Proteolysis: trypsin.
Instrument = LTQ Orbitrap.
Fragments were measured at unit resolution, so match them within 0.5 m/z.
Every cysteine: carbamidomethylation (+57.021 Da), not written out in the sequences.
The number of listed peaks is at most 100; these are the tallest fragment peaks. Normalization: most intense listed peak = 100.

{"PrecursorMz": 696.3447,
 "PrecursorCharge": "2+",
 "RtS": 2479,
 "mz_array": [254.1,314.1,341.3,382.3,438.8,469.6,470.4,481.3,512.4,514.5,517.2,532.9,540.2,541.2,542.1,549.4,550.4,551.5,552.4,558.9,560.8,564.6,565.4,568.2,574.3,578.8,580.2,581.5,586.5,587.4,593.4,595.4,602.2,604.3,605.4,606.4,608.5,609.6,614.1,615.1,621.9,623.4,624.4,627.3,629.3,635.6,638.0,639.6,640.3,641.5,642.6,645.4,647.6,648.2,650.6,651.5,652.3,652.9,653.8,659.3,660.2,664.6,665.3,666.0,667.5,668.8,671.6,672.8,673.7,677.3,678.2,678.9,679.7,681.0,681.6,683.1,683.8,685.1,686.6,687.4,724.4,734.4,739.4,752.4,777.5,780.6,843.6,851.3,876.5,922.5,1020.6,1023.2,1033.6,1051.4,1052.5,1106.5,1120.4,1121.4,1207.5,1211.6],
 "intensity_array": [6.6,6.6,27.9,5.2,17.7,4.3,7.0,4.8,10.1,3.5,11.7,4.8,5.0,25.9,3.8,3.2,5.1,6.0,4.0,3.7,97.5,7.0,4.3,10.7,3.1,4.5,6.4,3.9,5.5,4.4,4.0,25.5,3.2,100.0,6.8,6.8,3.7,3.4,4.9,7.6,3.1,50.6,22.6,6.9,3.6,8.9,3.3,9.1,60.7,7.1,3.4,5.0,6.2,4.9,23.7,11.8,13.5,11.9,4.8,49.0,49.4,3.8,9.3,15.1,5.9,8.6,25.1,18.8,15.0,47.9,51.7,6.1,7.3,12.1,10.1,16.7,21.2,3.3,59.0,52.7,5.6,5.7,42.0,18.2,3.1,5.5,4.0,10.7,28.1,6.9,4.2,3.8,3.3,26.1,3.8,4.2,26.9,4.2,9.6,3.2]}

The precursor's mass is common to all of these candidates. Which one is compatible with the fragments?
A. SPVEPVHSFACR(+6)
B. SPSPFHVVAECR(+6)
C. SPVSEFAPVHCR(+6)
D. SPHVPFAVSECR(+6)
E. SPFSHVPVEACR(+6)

Answer: B

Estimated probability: 99%
Peaks accounted for: 604.3 is y(10)^2+, 560.8 is y(9)^2+, 640.3 is y(5), 739.4 is y(6), 876.5 is y(7), 341.3 is y(2) or a(4), 1051.4 is b(10), 541.2 is y(4), 595.4 is y(10)-H2O^2+, 752.4 is b(7), 438.8 is y(7)^2+, 652.9 is y(11)^2+, 851.3 is b(8), 512.4 is y(8)^2+, 1207.5 is y(10), 922.5 is b(9), 254.1 is b(3)-H2O, 734.4 is b(7)-H2O, 724.4 is a(7), 542.1 is y(4) isotope, 1052.5 is b(10) isotope, 1211.6 is b(11)